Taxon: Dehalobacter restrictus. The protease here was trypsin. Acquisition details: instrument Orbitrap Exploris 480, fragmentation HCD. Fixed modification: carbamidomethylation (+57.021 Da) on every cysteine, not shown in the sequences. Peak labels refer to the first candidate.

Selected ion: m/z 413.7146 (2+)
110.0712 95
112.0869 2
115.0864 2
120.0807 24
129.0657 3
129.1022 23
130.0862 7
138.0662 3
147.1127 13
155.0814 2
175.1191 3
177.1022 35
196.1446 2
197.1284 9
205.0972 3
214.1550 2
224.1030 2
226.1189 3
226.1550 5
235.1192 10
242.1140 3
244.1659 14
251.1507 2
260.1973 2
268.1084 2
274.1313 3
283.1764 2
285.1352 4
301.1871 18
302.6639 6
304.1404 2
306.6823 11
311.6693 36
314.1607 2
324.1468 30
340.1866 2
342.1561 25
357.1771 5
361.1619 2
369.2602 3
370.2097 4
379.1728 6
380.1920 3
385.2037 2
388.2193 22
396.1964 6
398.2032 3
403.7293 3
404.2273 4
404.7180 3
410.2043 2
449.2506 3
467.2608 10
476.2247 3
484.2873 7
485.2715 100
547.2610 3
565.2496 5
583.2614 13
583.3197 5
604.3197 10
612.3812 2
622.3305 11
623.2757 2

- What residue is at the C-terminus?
  K, that is, lysine.

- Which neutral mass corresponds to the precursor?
  The m/z less the proton mass (1.00728), all multiplied by 2, is 825.415 Da.

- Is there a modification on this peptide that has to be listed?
  None.

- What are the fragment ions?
  110.0712: H immonium
120.0807: F immonium
129.1022: y1-18
130.0862: y1-17
147.1127: y1
155.0814: internal GP
177.1022: a2
205.0972: b2
224.1030: internal PSG-18
226.1550: y2-18
235.1192: internal HP
242.1140: internal PSG
244.1659: y2
283.1764: y3-18
285.1352: internal FH
301.1871: y3
302.6639: y6-18^2+
311.6693: y6^2+
314.1607: a3
324.1468: b3-18
342.1561: b3
370.2097: y4-18
379.1728: internal HPSG
385.2037: y7^2+
388.2193: y4
467.2608: y5-18
485.2715: y5
565.2496: b6-18
583.2614: b6
604.3197: y6-18
622.3305: y6

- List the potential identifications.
  GFHPSGPK
Match probability: 0.99

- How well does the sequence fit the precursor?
  m/z calculated: 413.7139. Resulting error: +1.6 ppm.

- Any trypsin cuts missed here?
  No missed cleavages.

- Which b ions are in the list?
  b2, b3 and b6.

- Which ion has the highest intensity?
  mz=485.2715; ion=y5; description=the last 5 residues (PSGPK), charge 1+